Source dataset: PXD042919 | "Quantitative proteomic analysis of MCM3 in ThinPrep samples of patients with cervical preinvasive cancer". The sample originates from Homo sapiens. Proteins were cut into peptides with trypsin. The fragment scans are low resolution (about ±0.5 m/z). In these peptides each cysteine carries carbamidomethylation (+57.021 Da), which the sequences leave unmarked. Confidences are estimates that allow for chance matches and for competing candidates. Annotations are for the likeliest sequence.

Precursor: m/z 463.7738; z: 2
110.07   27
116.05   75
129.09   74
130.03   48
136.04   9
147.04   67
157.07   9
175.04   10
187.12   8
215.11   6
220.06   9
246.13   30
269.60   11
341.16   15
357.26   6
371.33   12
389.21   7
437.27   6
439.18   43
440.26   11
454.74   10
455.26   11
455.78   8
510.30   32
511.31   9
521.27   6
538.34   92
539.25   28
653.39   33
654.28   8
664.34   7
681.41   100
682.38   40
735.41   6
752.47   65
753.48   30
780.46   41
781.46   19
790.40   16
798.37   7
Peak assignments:
  147.04 y1 +K
  246.13 y2 +V
  389.21 y3 +E[Methyl]
  357.26 y6^2+ +PQV
  439.18 b4
  220.06 b4^2+
  538.34 b5 +V
  269.60 b5^2+
  681.41 b6 +E[Methyl]
  341.16 b6^2+
  780.46 b7 +V
  521.27 b5-NH3
  664.34 b6-NH3
  129.09 a1 or y1-H2O
  454.74 p-H2O^2+
  440.26 b4 isotope
  539.25 b5 isotope
  682.38 b6 isotope
  781.46 b7 isotope
Best candidate: RGPQVE[Methyl]VK 90%
PTMs: methylation on E6
Chemical formula: C40H71N13O12
Calculated monoisotopic mass: 925.5345 Da
Intensity explained: 59%
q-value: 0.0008
From protein: Periplakin (PPL, O60437)
Location: 1222-1229
Organism: Homo sapiens
Precursor neutral mass: 925.533 Da
Order not fixed by the main ion series: R1-G2, P3-Q4